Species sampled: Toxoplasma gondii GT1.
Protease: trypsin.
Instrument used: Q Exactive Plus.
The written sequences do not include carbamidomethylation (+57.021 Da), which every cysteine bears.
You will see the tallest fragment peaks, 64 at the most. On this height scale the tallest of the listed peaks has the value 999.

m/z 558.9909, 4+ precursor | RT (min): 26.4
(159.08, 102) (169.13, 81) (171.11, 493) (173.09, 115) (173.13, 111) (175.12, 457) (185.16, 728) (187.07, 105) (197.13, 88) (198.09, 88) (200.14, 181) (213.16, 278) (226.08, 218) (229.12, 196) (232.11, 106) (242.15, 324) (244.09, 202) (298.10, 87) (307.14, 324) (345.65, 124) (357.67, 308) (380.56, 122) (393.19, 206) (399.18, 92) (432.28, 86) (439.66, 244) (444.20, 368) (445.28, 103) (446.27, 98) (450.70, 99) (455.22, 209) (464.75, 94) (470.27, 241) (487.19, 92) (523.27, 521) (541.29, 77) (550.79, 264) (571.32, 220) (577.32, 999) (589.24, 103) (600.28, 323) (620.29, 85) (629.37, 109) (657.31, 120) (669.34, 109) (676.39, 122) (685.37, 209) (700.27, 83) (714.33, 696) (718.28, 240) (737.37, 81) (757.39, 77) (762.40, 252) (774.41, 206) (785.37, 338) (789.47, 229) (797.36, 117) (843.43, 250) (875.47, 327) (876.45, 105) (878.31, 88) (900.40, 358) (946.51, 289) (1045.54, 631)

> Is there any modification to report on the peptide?
No, none to report.

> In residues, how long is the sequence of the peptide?
20 residues in total.

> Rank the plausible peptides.
#1 CDKNAECVENLDAGGGVHCK, very strong

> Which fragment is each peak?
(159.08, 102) [?] (169.13, 81) [?] (171.11, 493) [?] (173.09, 115) [?] (173.13, 111) [?] (175.12, 457) [?] (185.16, 728) [?] (187.07, 105) [?] (197.13, 88) [?] (198.09, 88) [?] (200.14, 181) [?] (213.16, 278) [?] (226.08, 218) [?] (229.12, 196) [?] (232.11, 106) [?] (242.15, 324) [?] (244.09, 202) [internal DAG] (298.10, 87) [?] (307.14, 324) [y2] (345.65, 124) [?] (357.67, 308) [y7^2] (380.56, 122) [?] (393.19, 206) [y8^2] (399.18, 92) [?] (432.28, 86) [?] (439.66, 244) [b7^2] (444.20, 368) [y3] (445.28, 103) [?] (446.27, 98) [?] (450.70, 99) [y9^2] (455.22, 209) [?] (464.75, 94) [?] (470.27, 241) [?] (487.19, 92) [?] (523.27, 521) [?] (541.29, 77) [?] (550.79, 264) [?] (571.32, 220) [?] (577.32, 999) [?] (589.24, 103) [b5] (600.28, 323) [y5] (620.29, 85) [y12-NH3^2] (629.37, 109) [?] (657.31, 120) [y6] (669.34, 109) [?] (676.39, 122) [?] (685.37, 209) [?] (700.27, 83) [b6-H2O] (714.33, 696) [y7] (718.28, 240) [b6] (737.37, 81) [?] (757.39, 77) [?] (762.40, 252) [?] (774.41, 206) [?] (785.37, 338) [y8] (789.47, 229) [?] (797.36, 117) [?] (843.43, 250) [?] (875.47, 327) [?] (876.45, 105) [?] (878.31, 88) [b7] (900.40, 358) [y9] (946.51, 289) [?] (1045.54, 631) [?]

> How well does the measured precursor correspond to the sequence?
From the calculated m/z, 558.9912, an error of -0.6 ppm follows.

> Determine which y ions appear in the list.
y2, y3, y5, y6, y7, y8 and y9.

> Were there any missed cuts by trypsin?
1 in total, after K3.